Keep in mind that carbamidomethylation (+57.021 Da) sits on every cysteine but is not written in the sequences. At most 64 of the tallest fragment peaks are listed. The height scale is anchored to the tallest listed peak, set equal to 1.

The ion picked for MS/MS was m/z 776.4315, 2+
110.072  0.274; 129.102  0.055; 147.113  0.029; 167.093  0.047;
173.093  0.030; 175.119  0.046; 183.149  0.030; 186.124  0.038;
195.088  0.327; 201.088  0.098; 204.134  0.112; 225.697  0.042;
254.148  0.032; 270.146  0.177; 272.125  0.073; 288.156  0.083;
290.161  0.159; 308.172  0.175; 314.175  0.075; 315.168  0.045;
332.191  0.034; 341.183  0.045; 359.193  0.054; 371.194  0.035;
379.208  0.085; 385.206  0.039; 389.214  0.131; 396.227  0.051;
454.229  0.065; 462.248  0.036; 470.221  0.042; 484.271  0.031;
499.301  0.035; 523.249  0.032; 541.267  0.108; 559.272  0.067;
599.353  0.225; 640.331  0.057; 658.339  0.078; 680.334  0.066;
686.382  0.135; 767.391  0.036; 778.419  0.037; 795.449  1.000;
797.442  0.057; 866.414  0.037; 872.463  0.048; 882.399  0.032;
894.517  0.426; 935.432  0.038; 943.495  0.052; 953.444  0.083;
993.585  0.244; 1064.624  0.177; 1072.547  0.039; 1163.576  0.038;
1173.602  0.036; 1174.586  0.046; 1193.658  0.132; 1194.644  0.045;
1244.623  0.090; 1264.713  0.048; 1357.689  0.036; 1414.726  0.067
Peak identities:
175.119: y1
499.301: y5
795.449: y8
894.517: y9
993.585: y10
1064.624: y11
1193.658: y12
1264.713: y13
288.156: b3
359.193: b4
559.272: b6
658.339: b7
778.419: y8-NH3
270.146: b3-H2O
341.183: b4-H2O
470.221: b5-H2O
541.267: b6-H2O
640.331: b7-H2O
173.093: int. AE-CO
201.088: int. AE
254.148: int. GPV
272.125: int. AEA
314.175: int. LAE
371.194: int. AEAV
385.206: int. LAEA
396.227: int. VPAQ
Match: SSLAEAVVPAQGPVAR - near certain
Mods: none | Chemical formula: C67H114N20O22 | Bond coverage: 8 of 15 | Observed mass: 1550.848 Da

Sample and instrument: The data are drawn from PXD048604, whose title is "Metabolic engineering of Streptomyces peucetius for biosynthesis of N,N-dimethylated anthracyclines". The sample comes from Streptomyces peucetius subsp. caesius. The enzyme used for digestion was trypsin. The spectra come from Q Exactive HF, and fragmentation was by HCD.